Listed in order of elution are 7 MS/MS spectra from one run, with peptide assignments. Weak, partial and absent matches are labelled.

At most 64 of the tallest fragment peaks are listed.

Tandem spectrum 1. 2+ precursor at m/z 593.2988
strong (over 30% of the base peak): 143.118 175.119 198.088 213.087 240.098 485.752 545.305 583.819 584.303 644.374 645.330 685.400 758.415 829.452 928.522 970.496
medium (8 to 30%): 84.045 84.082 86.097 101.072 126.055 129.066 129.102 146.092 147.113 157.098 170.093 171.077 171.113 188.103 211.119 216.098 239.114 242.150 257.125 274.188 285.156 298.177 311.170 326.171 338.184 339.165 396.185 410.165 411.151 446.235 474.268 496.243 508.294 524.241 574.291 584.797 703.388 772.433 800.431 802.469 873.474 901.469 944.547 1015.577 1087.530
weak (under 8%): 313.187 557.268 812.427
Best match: QSPDIAQGVDR
Confidence: 99%
Not ruled out: -
Labelled peaks: 175.119 -> y(1), 446.235 -> y(4), 574.291 -> y(5), 645.330 -> y(6), 758.415 -> y(7), 970.496 -> y(9), 485.752 -> y(9)++, 216.098 -> b(2), 557.268 -> y(5)-NH3, 198.088 -> b(2)-H2O, 410.165 -> b(4)-H2O, 411.151 -> b(4)-NH3, 101.072 -> a(1), 188.103 -> a(2), 285.156 -> a(3), 313.187 -> internal IAQ, 326.171 -> internal PDI, 84.045 -> imm. Q-NH3, 86.097 -> imm. L/I
Another precursor seems to contribute: QQVGQVAAEVR (2+), giving 257.125 -> b(2), 274.188 -> y(2), 474.268 -> y(4), 545.305 -> y(5), 644.374 -> y(6), 772.433 -> y(7), 829.452 -> y(8), 928.522 -> y(9)

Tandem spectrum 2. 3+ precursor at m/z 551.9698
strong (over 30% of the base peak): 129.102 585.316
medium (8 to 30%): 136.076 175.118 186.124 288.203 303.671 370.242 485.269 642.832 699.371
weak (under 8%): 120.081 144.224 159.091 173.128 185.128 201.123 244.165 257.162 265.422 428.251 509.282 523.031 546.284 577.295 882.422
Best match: AGKLDPVIGRDDEIR
Confidence: 90%
Not ruled out: -
Labelled peaks: 175.118 -> y(1), 288.203 -> y(2), 585.316 -> y(10)++, 642.832 -> y(11)++, 699.371 -> y(12)++, 509.282 -> y(13)+++, 257.162 -> b(3), 370.242 -> b(4), 485.269 -> b(5), 120.081 -> b(3)-H2O++, 546.284 -> p-NH3+++, 186.124 -> internal GK

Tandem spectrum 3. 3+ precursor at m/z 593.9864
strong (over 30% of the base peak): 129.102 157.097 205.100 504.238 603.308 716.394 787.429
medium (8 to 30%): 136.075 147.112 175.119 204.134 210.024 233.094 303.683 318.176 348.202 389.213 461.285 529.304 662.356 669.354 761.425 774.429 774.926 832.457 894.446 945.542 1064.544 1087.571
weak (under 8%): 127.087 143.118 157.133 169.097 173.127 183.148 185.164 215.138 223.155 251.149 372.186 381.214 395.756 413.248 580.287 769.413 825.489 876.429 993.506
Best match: TMPLHISNVALVDANGK
Confidence: 99%
Not ruled out: -
Labelled peaks: 147.112 -> y(1), 204.134 -> y(2), 318.176 -> y(3), 389.213 -> y(4), 504.238 -> y(5), 603.308 -> y(6), 716.394 -> y(7), 787.429 -> y(8), 1087.571 -> y(11), 669.354 -> y(13)++, 774.429 -> y(15)++, 233.094 -> b(2), 580.287 -> b(5), 894.446 -> b(8), 993.506 -> b(9), 1064.544 -> b(10), 129.102 -> y(1)-H2O, 372.186 -> y(4)-NH3, 769.413 -> y(8)-H2O, 876.429 -> b(8)-H2O, 205.100 -> a(2), 223.155 -> internal LH-CO, 251.149 -> internal LH, 348.202 -> internal PLH, 461.285 -> internal PLHI, 662.356 -> internal PLHISN, 774.926 -> y(15)++ 13C

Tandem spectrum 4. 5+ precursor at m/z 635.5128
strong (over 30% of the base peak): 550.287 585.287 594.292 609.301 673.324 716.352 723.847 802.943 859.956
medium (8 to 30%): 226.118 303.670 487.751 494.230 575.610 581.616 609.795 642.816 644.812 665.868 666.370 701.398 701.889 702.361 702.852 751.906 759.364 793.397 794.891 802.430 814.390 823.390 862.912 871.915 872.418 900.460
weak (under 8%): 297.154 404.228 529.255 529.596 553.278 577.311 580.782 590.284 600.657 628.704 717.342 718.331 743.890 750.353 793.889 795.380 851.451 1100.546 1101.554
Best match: VETHNHPTAISPFPGAATGAGGEIRDEGATGR
Confidence: 99%
Not ruled out: -
Labelled peaks: 404.228 -> y(4), 590.284 -> y(6), 487.751 -> y(9)++, 580.782 -> y(11)++, 609.301 -> y(12)++, 644.812 -> y(13)++, 673.324 -> y(14)++, 723.847 -> y(15)++, 759.364 -> y(16)++, 794.891 -> y(17)++, 823.390 -> y(18)++, 871.915 -> y(19)++, 581.616 -> y(19)+++, 718.331 -> b(6), 494.230 -> b(9)++, 1100.546 -> b(10), 594.292 -> b(11)++, 642.816 -> b(12)++, 716.352 -> b(13)++, 793.397 -> b(15)++, 529.255 -> b(15)+++, 750.353 -> y(16)-H2O++, 814.390 -> y(18)-H2O++, 862.912 -> y(19)-H2O++, 585.287 -> b(11)-H2O++, 226.118 -> internal PGA, 297.154 -> internal PGAA, 872.418 -> y(19)++ 13C, 1101.554 -> b(10) 13C

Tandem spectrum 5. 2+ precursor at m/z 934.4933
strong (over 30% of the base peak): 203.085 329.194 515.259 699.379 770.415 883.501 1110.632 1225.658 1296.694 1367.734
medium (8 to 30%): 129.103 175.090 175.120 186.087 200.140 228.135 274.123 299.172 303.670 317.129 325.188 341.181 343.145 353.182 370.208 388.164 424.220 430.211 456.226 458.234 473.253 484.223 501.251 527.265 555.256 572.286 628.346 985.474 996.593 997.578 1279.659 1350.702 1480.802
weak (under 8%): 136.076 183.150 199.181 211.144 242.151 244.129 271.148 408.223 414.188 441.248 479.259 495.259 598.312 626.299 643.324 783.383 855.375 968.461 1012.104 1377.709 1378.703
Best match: AMANLAADNLIAALGEGPR
Confidence: 99%
Not ruled out: -
Labelled peaks: 175.120 -> y(1), 329.194 -> y(3), 458.234 -> y(4), 515.259 -> y(5), 628.346 -> y(6), 699.379 -> y(7), 770.415 -> y(8), 883.501 -> y(9), 996.593 -> y(10), 1110.632 -> y(11), 1225.658 -> y(12), 1296.694 -> y(13), 1367.734 -> y(14), 1480.802 -> y(15), 203.085 -> b(2), 274.123 -> b(3), 388.164 -> b(4), 501.251 -> b(5), 572.286 -> b(6), 643.324 -> b(7), 985.474 -> b(10), 1279.659 -> y(13)-NH3, 1350.702 -> y(14)-NH3, 484.223 -> b(5)-NH3, 555.256 -> b(6)-NH3, 626.299 -> b(7)-NH3, 855.375 -> b(9)-NH3, 968.461 -> b(10)-NH3, 175.090 -> a(2), 473.253 -> a(5), 186.087 -> internal AN, 200.140 -> internal NL-CO, 228.135 -> internal NL, 242.151 -> internal ALG, 299.172 -> internal ANL, 317.129 -> internal MAN, 370.208 -> internal ANLA, 430.211 -> internal MANL

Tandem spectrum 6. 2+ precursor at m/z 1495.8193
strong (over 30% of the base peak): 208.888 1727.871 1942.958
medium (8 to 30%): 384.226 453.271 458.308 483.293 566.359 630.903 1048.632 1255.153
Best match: LGVNVPELLISQPDTGEQALEITDALVR
Confidence: 60%
Not ruled out: -
Labelled peaks: 458.308 -> y(4), 1727.871 -> y(16), 1942.958 -> y(18), 384.226 -> b(4), 483.293 -> b(5), 1048.632 -> b(10), 453.271 -> internal PELL

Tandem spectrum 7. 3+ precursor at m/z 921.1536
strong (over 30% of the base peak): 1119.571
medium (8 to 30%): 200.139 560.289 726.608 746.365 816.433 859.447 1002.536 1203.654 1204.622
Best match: AKIELSSSQQTEINLPYITADASGPK
Confidence: 60%
Not ruled out: -
Labelled peaks: 746.365 -> y(8), 859.447 -> y(9), 1119.571 -> y(11), 560.289 -> y(11)++, 200.139 -> b(2), 816.433 -> b(8)

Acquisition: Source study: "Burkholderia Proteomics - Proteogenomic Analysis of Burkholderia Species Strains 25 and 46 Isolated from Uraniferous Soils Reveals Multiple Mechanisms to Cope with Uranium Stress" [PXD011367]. Sample: Burkholderia sp. H5.7(2011). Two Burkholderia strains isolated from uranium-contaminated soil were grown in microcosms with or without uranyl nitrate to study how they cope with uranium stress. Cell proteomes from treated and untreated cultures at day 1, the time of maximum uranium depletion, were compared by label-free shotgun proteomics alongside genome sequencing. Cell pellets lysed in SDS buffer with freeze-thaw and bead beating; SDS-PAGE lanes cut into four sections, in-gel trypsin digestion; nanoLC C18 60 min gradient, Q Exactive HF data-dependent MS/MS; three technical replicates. Sample details: strain: SRS-46; genome: SAMN08567954; material: cells; treatment: untreated (no uranium); dose: 0 µM uranium; time: 1 day; medium: 4 M medium with 0.04% yeast extract. Digestion: trypsin.